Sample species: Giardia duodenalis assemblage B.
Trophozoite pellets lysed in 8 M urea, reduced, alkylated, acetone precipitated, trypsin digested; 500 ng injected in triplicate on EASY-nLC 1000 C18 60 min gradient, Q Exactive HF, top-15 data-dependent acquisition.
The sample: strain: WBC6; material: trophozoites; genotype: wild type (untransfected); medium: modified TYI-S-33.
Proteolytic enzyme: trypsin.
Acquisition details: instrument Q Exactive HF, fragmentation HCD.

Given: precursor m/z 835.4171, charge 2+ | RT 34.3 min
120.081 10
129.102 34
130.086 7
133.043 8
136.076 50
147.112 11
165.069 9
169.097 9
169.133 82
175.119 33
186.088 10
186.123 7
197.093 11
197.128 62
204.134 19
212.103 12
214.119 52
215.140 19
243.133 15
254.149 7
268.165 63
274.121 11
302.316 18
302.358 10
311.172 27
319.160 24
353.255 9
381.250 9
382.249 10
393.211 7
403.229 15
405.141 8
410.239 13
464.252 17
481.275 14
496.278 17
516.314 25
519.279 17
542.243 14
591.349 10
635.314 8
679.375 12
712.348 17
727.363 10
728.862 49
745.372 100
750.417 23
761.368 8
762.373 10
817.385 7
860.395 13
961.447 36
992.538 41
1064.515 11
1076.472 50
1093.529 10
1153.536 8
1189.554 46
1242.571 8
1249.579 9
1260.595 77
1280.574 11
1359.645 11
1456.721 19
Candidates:
- VNPVALDTDPESIDGK	firm
Elemental formula: C71H116N18O28
Explained intensity: 67%
Bond coverage: 12 of 15
Neutral mass: 1668.820 Da
Order not fixed by the main ion series: V1-N2, P10-E11, S12-I13
Peak labels:
120.081 10 none
129.102 34 y1-H2O
130.086 7 y1-NH3
133.043 8 none
136.076 50 none
147.112 11 y1
165.069 9 none
169.097 9 none
169.133 82 internal PV-CO
175.119 33 none
186.088 10 none
186.123 7 a2
197.093 11 b2-NH3
197.128 62 internal PV
204.134 19 y2
212.103 12 internal NP
214.119 52 b2
215.140 19 none
243.133 15 none
254.149 7 none
268.165 63 internal PVA
274.121 11 none
302.316 18 none
302.358 10 none
311.172 27 b3
319.160 24 y3
353.255 9 none
381.250 9 internal PVAL
382.249 10 none
393.211 7 b4-NH3
403.229 15 none
405.141 8 none
410.239 13 b4
464.252 17 b5-NH3
481.275 14 b5
496.278 17 internal PVALD
516.314 25 none
519.279 17 y5
542.243 14 internal PESID
591.349 10 none
635.314 8 none
679.375 12 none
712.348 17 none
727.363 10 y7-H2O
728.862 49 y14^2
745.372 100 y7
750.417 23 none
761.368 8 none
762.373 10 none
817.385 7 none
860.395 13 y8
961.447 36 y9
992.538 41 none
1064.515 11 none
1076.472 50 y10
1093.529 10 none
1153.536 8 none
1189.554 46 y11
1242.571 8 y12-H2O
1249.579 9 none
1260.595 77 y12
1280.574 11 none
1359.645 11 y13
1456.721 19 y14